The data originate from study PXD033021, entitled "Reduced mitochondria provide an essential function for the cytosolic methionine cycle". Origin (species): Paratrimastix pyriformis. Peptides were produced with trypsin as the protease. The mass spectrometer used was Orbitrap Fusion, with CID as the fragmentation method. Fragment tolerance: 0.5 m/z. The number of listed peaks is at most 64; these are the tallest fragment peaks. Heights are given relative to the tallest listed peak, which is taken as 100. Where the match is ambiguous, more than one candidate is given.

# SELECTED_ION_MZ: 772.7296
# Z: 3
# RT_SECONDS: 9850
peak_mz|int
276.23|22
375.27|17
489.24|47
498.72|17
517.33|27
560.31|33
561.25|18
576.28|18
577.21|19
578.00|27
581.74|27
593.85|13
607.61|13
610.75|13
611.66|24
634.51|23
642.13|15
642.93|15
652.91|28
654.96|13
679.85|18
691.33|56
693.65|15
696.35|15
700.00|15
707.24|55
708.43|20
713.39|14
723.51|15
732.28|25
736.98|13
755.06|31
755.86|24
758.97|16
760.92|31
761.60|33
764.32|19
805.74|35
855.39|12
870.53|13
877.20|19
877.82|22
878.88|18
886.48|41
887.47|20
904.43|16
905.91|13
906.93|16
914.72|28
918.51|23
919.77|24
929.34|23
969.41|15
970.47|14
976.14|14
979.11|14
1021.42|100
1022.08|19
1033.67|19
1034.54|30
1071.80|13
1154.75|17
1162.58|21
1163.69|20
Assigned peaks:
  1021.42 b16^2
  707.24 y6
  489.24 y4
  886.48 b6
  805.74 b12^2
  560.31 y5
  914.72 b14^2
  578.00 y10^2
  276.23 y2
  1162.58 b8
  708.43 y6 iso1
  887.47 b6 iso1
  1163.69 b8 iso1
  1033.67 b7
  375.27 y3
  969.41 y8
  1071.80 b17^2
Proposed sequence: (tmt)-VEIDSLFEGQDFFANVTR
P(correct): 0.99
Runners-up: -
Formula: C102[13C]4H159N24[15N]O33
Theoretical neutral mass: 2315.1637 Da
Matched intensity: 37%
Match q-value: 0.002
Cleavage: one end was not made by the enzyme
Order not fixed by the main ion series: V1-L6, G9-Q10, D11-F12